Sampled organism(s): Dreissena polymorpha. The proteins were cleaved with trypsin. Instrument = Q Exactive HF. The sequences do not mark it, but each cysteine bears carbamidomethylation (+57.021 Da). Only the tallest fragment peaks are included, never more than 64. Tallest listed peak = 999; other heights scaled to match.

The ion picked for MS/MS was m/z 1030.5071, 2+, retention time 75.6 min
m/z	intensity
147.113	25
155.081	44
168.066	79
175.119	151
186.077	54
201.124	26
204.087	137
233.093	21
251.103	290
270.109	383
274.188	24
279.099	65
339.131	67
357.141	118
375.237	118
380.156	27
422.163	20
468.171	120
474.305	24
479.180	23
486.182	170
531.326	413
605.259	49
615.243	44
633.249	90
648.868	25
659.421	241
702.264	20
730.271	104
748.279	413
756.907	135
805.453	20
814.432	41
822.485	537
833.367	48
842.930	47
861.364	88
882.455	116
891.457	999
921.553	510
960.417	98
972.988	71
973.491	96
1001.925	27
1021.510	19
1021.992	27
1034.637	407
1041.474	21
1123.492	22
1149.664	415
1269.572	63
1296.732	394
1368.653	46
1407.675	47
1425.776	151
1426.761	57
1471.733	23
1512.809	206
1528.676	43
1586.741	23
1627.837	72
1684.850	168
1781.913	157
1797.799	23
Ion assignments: 175.12 is y1 +R, 274.19 is y2 +V, 375.24 is y3 +T, 474.31 is y4 +V, 531.33 is y5 +G, 659.42 is y6 +K, 822.49 is y7 +Y, 921.55 is y8 +V, 1034.64 is y9 +I, 1149.66 is y10 +D, 1296.73 is y11 +F, 648.87 is y11(2+), 1425.78 is y12 +E, 1512.81 is y13 +S, 756.91 is y13(2+), 1627.84 is y14 +D, 1684.85 is y15 +G, 842.93 is y15(2+), 1781.91 is y16 +P, 891.46 is y16(2+), 972.99 is y17(2+) +Y, 279.10 is b2 +DY, 805.45 is y7-NH3, 882.46 is y16-H2O(2+), 251.10 is a2, 1021.51 is p-H2O(2+), 1021.99 is p-NH3(2+), 155.08 is PG internal, 201.12 is VT internal, 270.11 is PGD internal, 357.14 is PGDS internal, 479.18 is DSEF internal, 486.18 is PGDSE internal, 633.25 is PGDSEF internal, 973.49 is y17(2+) isotope
Interpretation: DYPGDSEFDIVYKGVTVR
Certainty: firm, 99%
Could also be: nothing close
Modifications: none | Calculated monoisotopic mass: 2058.9898 Da | Precursor error: +4.8 ppm | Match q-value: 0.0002 | Taxon: Dreissena polymorpha | Precursor neutral mass: 2059.000 Da